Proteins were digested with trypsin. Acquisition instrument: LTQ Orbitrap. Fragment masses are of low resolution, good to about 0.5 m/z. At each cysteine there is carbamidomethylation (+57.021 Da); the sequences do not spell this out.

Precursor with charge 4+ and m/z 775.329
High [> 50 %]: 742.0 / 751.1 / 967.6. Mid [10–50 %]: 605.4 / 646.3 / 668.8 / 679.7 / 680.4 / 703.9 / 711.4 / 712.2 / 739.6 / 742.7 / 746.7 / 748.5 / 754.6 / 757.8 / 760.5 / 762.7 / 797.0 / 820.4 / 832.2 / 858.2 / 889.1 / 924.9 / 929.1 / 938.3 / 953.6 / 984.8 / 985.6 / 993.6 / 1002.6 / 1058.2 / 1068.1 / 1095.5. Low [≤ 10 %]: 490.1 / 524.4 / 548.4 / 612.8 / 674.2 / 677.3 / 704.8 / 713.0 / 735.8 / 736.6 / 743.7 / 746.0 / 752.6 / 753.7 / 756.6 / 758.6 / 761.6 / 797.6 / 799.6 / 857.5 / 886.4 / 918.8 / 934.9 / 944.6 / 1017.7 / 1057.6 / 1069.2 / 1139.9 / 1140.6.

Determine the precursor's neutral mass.
Multiplying (m/z − 1.00728) by 4 gives a neutral mass of 3097.287 Da.

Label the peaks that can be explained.
524.4 -> y10²⁺; 703.9 -> y13²⁺; 739.6 -> y14²⁺; 797.0 -> y15²⁺; 938.3 -> y17²⁺; 1002.6 -> y18²⁺; 668.8 -> y18³⁺; 1139.9 -> y20²⁺; 760.5 -> y20³⁺; 832.2 -> y22³⁺; 605.4 -> b5; 820.4 -> b7; 967.6 -> b8; 1095.5 -> b9; 548.4 -> b9²⁺; 612.8 -> b10²⁺; 889.1 -> y17-H3PO4²⁺; 953.6 -> y18-H3PO4²⁺; 762.7 -> b13-H3PO4²⁺; 929.1 -> y17-H2O²⁺ or b24³⁺; 751.1 -> precursor-H3PO4⁴⁺

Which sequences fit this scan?
KVVDYSQFQES(ph)DDADEDYGRDSGPPAK - 98%